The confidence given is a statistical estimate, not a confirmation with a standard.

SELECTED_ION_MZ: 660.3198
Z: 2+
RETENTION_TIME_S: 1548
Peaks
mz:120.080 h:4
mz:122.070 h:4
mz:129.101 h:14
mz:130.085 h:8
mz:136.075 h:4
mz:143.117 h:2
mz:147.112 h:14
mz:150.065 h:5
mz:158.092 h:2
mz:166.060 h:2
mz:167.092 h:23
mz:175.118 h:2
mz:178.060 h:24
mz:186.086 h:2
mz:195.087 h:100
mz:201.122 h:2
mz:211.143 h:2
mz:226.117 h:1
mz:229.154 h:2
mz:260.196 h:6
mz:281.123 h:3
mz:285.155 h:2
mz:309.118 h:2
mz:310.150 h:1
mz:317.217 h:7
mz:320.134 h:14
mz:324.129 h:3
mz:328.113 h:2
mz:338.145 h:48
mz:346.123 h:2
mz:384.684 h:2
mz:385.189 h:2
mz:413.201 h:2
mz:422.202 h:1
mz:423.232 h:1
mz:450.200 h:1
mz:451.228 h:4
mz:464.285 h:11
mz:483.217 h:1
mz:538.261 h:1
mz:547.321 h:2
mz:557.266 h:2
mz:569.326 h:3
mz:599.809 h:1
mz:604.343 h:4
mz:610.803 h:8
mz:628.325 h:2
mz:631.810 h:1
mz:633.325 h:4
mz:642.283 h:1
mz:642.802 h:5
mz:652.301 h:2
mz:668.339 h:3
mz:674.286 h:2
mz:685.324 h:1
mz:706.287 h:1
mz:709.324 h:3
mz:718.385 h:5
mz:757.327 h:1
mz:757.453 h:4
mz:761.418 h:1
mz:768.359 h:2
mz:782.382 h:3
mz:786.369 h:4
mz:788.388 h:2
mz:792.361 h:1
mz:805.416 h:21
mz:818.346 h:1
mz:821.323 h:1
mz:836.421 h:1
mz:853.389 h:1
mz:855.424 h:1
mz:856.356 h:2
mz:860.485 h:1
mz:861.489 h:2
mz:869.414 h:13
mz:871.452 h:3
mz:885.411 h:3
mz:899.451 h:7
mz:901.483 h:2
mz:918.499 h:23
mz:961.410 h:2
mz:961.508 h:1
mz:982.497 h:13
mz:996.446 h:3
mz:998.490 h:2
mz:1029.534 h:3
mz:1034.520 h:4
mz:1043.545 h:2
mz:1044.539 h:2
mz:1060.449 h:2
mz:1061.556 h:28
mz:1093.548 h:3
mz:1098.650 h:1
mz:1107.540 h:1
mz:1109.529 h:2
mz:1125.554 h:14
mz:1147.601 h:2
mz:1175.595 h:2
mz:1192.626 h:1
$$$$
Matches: {"GHE[Methyl]LSNGM[Oxidation]FGIK": "90%"}
Formula: C57H90N16O18S | Theoretical neutral mass: 1318.6340 Da | Precursor error: -6.8 ppm | Matched intensity: 72% | Cleavages seen: 11 of 11 | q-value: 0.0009 | Protein: Large ribosomal subunit protein uL16 (rplP, A5FMZ3) | Protein positions: 24-35 | Measured neutral mass: 1318.625 Da
Fragment ions:
120.08  imm F
129.10  y1-H2O+
130.09  y1-NH3+
147.11  y1+
167.09  a2+
195.09  b2+
201.12  int. LS
260.20  y2+
281.12  int. HE[Methyl]
310.15  a3+
317.22  y3+
320.13  b3-H2O+
338.15  b3+
423.23  a4+
451.23  b4+
464.29  y4+
538.26  b5+
547.32  y5-CH4SO+
599.81  y11-CH4SO++
604.34  y6-CH4SO+
628.33  prec-CH4SO++
631.81  y11++
652.30  b6+
668.34  y6+
709.32  b7+
718.39  y7-CH4SO+
782.38  y7+
792.36  b8-CH4SO+
805.42  y8-CH4SO+
856.36  b8+
869.41  y8+
918.50  y9-CH4SO+
982.50  y9+
996.45  b10-CH4SO+
1060.45  b10+
1061.56  y10-CH4SO+
1107.54  y10-H2O+
1109.53  b11-CH4SO+
1125.55  y10+

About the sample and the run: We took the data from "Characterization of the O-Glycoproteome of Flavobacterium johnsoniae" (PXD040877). The sample analysed here came from Flavobacterium johnsoniae UW101. The sample: strain: UW101; material: soluble fraction; extract: SDS-PAGE gel bands, trypsin digest. enzyme=trypsin. Instrument: Orbitrap Fusion Lumos.